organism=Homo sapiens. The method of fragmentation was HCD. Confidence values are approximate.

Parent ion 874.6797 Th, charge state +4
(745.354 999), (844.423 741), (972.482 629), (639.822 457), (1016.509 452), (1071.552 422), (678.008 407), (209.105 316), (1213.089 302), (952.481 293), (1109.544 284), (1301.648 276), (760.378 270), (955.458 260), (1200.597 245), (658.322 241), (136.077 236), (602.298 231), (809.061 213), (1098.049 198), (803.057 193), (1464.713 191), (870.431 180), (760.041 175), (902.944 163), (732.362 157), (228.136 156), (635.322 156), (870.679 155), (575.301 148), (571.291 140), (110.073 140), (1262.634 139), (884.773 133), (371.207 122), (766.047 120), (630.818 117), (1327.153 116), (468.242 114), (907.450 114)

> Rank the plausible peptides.
HAMKPINDNKEPLNSDVQYTEVQVSSAESHK [99%]

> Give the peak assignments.
m/z 110.07: imm. H
m/z 136.08: imm. Y
m/z 209.11: b2
m/z 228.14: int(IN)
m/z 371.21: y3
m/z 468.24: b4
m/z 571.29: y5
m/z 575.30: b10++
m/z 602.30: b16+++
m/z 630.82: b11-H2O++
m/z 635.32: b17+++
m/z 639.82: b11++
m/z 658.32: y6
m/z 678.01: b18+++
m/z 732.36: b19+++
m/z 745.35: y7
m/z 766.05: b20+++
m/z 809.06: b21+++
m/z 844.42: y8
m/z 870.43: precursor-NH3++++
m/z 870.68: precursor-NH3++++ isotope
m/z 884.77: b23+++
m/z 902.94: b16++
m/z 907.45: b8
m/z 952.48: b17++
m/z 955.46: y9-NH3
m/z 972.48: y9
m/z 1016.51: b18++
m/z 1071.55: y10
m/z 1098.05: b19++
m/z 1109.54: y20++
m/z 1200.60: y11
m/z 1213.09: b21++
m/z 1301.65: y12
m/z 1464.71: y13